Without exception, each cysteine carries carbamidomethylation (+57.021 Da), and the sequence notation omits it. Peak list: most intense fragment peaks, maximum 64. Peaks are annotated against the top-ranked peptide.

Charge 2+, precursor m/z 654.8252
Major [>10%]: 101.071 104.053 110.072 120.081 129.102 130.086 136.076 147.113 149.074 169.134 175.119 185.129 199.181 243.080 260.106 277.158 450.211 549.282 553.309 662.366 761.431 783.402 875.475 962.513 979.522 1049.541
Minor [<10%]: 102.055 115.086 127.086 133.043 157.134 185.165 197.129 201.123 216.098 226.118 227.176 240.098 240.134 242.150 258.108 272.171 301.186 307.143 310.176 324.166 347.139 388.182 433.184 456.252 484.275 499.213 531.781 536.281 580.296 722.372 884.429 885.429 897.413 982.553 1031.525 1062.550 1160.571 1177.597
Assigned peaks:
| m/z | ion |
|---|---|
| 101.071 | imm(Q) |
| 104.053 | imm(M) |
| 175.119 | y1 |
| 216.098 | int QS |
| 243.080 | b2-NH3 |
| 260.106 | b2 |
| 347.139 | b3 |
| 388.182 | int SSNV |
| 433.184 | y4-NH3 |
| 450.211 | y4 |
| 549.282 | y5 |
| 580.296 | y11-H2O^2 |
| 662.366 | y6 |
| 761.431 | y7 |
| 875.475 | y8 |
| 962.513 | y9 |
| 1031.525 | y10-H2O |
| 1049.541 | y10 |
| 1160.571 | y11-NH3 |
| 1177.597 | y11 |
What it could be:
#1 MQSSNVLVSGMR [99%]
Elemental formula: C52H93N17O18S2
Calculated monoisotopic mass: 1307.6326 Da
Protein: E1 ubiquitin-activating enzyme (DPMN_121144, A0A9D4JP70)
Protein's organism: Dreissena polymorpha
Order not fixed by the main ion series: S9-M11

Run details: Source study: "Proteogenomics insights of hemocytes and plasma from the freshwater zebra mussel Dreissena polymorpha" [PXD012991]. The sample was prepared from Dreissena polymorpha. Proteolytic enzyme: trypsin. The instrument used was Q Exactive.